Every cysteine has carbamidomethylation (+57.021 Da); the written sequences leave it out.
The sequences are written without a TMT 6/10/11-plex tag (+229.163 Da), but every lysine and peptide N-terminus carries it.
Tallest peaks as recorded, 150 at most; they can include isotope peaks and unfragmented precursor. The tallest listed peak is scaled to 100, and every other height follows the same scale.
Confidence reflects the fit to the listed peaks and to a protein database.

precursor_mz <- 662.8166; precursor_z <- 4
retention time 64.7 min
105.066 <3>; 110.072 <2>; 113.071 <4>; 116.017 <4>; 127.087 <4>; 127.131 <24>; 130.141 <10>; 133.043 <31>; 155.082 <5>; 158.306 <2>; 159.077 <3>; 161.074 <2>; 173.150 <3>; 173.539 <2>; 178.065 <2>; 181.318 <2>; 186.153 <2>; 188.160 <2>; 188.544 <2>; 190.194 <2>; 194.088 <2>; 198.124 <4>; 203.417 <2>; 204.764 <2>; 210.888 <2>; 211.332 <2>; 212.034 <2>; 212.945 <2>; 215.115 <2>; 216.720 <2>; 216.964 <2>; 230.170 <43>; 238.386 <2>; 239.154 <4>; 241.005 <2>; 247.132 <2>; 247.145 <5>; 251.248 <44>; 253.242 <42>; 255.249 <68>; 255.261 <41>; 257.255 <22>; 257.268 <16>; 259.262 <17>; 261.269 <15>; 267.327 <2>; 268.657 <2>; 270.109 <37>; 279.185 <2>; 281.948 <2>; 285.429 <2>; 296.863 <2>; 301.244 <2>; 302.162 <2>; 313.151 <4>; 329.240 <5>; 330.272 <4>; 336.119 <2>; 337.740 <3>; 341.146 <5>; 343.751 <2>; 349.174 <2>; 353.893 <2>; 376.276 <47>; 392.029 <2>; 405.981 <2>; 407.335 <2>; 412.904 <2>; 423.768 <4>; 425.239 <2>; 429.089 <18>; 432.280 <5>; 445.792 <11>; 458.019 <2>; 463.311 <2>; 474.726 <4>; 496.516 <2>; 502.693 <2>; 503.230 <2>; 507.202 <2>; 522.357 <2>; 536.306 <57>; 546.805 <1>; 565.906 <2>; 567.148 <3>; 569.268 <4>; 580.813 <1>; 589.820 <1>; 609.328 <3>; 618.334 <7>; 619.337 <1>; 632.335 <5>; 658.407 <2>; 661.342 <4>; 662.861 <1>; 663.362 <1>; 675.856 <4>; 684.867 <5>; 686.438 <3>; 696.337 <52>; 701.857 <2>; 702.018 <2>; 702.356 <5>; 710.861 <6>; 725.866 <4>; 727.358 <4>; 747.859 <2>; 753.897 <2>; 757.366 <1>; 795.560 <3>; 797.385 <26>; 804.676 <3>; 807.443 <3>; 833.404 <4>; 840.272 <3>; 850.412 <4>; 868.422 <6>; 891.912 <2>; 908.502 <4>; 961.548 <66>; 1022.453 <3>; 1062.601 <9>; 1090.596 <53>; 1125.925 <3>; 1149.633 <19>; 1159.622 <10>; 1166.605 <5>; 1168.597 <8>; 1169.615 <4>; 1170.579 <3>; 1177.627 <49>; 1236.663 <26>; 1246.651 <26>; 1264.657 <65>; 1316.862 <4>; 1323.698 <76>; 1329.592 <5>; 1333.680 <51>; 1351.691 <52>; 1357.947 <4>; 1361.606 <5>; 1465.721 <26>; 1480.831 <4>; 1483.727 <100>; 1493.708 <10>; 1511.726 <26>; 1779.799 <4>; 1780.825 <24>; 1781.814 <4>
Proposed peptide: VKCDESSSCPGDATCCK (prob. 99%)
Formula: C97[13C]12H181N26[15N]3O38S4; Monoisotopic mass: 2647.2319 Da; Protein match: Granulin b (A0A3Q2DTQ9)
Ions assigned:
ion	m/z
a9	1483.727
a8	1323.698
b4	961.548
b7	1264.657
y2	536.306
b5	1090.596
b8	1351.691
y3	696.337
b8-H2O	1333.680
b6	1177.627
y1	376.276
whole tag	230.170
internal PGD	270.109
immonium C(cam)	133.043
b7-H2O	1246.651
y4	797.385
b9	1511.726
a7	1236.663
reporter	127.131
b12	1780.825
a6	1149.633
reporter	130.141
b9-H2O	1493.708
b6-H2O	1159.622
a5	1062.601
y5	868.422
b1	329.240
internal PG	155.082
internal PGDA	341.146
y8++	569.268
y5-H2O	850.412
internal PG-CO	127.087
b3++	423.768
b12 iso1	1781.814
b11++	833.404
y7-H2O	1022.453
y2++	268.657
b9-NH3++	747.859
a1	301.244
b2++	343.751

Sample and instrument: Taxon: Cyprinodon variegatus. Experimental condition: run type: fraction series; material: liver; sex: male; TMT mix: 5 ethinyl estradiol 100 ng/L pools and 5 solvent control (DMSO) pools; time: 7 days exposure. Peptides were produced with trypsin as the protease. These spectra were measured on LTQ Orbitrap Elite.